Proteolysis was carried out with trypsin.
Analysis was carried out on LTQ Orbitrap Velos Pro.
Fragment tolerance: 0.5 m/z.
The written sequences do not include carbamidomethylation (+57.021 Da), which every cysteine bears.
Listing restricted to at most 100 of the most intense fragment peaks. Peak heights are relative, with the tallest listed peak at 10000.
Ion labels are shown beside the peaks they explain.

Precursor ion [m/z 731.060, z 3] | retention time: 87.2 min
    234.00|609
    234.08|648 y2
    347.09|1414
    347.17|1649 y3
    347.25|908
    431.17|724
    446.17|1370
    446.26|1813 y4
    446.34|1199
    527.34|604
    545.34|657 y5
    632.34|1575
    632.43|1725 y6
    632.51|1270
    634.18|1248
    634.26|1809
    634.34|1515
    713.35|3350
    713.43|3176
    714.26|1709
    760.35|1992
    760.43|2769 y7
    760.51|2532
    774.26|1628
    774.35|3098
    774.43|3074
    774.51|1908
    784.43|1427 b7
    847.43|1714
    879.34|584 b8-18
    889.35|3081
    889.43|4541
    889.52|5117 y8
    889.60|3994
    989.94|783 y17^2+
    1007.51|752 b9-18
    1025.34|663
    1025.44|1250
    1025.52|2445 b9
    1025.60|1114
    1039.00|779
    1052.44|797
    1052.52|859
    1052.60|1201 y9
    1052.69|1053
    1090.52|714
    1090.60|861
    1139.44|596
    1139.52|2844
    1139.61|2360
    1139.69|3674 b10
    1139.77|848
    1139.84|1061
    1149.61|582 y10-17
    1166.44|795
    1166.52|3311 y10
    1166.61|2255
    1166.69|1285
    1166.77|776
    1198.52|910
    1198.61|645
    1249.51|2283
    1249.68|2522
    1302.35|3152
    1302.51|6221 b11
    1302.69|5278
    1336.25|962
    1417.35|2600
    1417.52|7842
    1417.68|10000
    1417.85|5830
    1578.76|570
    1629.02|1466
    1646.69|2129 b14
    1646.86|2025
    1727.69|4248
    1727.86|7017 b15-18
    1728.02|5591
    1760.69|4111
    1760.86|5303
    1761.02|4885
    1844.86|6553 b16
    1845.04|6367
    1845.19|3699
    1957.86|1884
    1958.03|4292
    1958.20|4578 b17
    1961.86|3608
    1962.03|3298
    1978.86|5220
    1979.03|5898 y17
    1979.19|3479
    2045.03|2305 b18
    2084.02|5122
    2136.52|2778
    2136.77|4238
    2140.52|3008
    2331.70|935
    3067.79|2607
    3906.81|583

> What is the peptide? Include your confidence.
LVLNTENIQNYEQSVVLSK
Reliability: near certain, 99%
Also possible: none

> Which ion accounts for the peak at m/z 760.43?
m/z 760.43 corresponds to y7, i.e. the last 7 residues (QSVVLSK), charge 1+.

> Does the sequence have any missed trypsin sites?
No missed sites.

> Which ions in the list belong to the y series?
y2, y3, y4, y5, y6, y7, y8, y9, y10 and y17.

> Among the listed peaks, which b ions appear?
b7, b9, b10, b11, b14, b16, b17 and b18.